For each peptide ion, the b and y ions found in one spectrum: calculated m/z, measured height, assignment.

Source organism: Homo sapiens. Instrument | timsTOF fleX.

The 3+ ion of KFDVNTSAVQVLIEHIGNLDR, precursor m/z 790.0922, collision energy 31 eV
403.230 54 y3
412.722 80 y7^2
481.751 87 b9^2
490.266 55 b4
517.273 57 y4
533.786 69 y9^2
574.294 100 y5
590.328 43 y10^2
604.309 67 b5
639.862 78 y11^2
687.378 94 y6
703.891 71 y12^2
824.437 35 y7
832.460 43 y15^2
841.449 34 b15^2
863.426 26 b8
897.991 80 b16^2
940.005 91 y17^2
953.480 39 y8
962.494 30 b9
989.539 53 y18^2
1040.065 71 b19^2
1047.053 81 y19^2
1066.564 22 y9
1097.579 53 b20^2
1120.587 35 y20^2
1179.648 18 y10
1189.621 48 b11
1406.775 52 y12

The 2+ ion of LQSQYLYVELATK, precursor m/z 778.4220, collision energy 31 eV
242.150 74 b2
329.182 79 b3
457.241 57 b4
561.324 73 y5
620.304 73 b5
660.393 71 y6
733.388 100 b6
823.456 25 y7
896.451 59 b7
936.540 81 y8
995.520 34 b8
1099.603 9 y9
1227.662 33 y10
1314.694 45 y11
1409.731 7 b12

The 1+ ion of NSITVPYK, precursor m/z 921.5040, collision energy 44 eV
315.166 94 b3
407.229 83 y3
416.214 88 b4
506.297 53 y4
515.282 100 b5
607.345 51 y5
612.335 79 b6

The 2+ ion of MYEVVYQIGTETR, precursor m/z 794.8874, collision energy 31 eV
276.167 37 y2
295.111 52 b2
405.209 28 y3
424.154 45 b3
506.257 47 y4
523.222 67 b4
563.278 52 y5
622.291 42 b5
676.362 52 y6
785.354 12 b6
804.421 100 y7
913.412 35 b7
967.484 59 y8
1026.496 25 b8
1066.553 44 y9
1083.518 27 b9
1165.621 27 y10
1294.664 19 y11
1313.608 29 b11
1414.656 4 b12

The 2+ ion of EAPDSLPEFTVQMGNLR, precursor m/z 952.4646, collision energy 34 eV
459.267 24 y4
613.283 88 b6
710.336 100 b7
718.366 94 y6
839.378 40 b8
1087.494 15 b10
1291.646 13 y11
1314.621 84 b12

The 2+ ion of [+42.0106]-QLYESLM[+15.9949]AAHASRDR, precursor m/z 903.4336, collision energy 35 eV
741.375 43 y6
812.412 64 y7
883.449 21 y8
923.418 63 b7
994.455 100 b8
1065.492 28 b9

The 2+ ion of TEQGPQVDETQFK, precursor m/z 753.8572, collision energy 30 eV
294.181 49 y2
359.156 64 b3
416.178 100 b4
513.230 42 b5
523.287 66 y4
652.330 36 y5
740.357 80 b7
767.357 34 y6
855.384 34 b8
866.425 41 y7
984.427 47 b9
1091.537 37 y9
1148.558 38 y10
1213.533 45 b11
1276.617 34 y11

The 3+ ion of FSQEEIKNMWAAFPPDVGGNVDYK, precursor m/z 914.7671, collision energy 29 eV
492.209 57 b4
532.256 100 y10^2
580.783 70 y11^2
647.300 40 b10^2
654.317 41 y12^2
682.819 41 b11^2
689.836 37 y13^2
695.336 15 y6
718.337 73 b12^2
752.357 25 y7
791.872 34 b13^2
1063.505 57 y10
1160.558 33 y11
1307.627 41 y12
1582.736 23 b13

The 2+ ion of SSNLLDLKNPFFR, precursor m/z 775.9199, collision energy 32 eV
402.198 59 b4
515.282 25 b5
566.309 82 y4
630.309 100 b6
680.352 41 y5
743.393 22 b7
808.446 34 y6
871.488 71 b8
921.531 23 y7
1036.557 58 y8
1149.641 56 y9
1262.726 65 y10

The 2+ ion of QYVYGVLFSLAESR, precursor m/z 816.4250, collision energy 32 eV
292.129 61 b2
391.194 78 y3
391.198 38 b3
462.231 68 y4
554.261 75 b4
575.315 75 y5
662.347 58 y6
710.351 80 b6
809.415 100 y7
823.435 41 b7
922.499 80 y8
1021.568 38 y9
1078.589 46 y10
1241.652 44 y11
1340.721 42 y12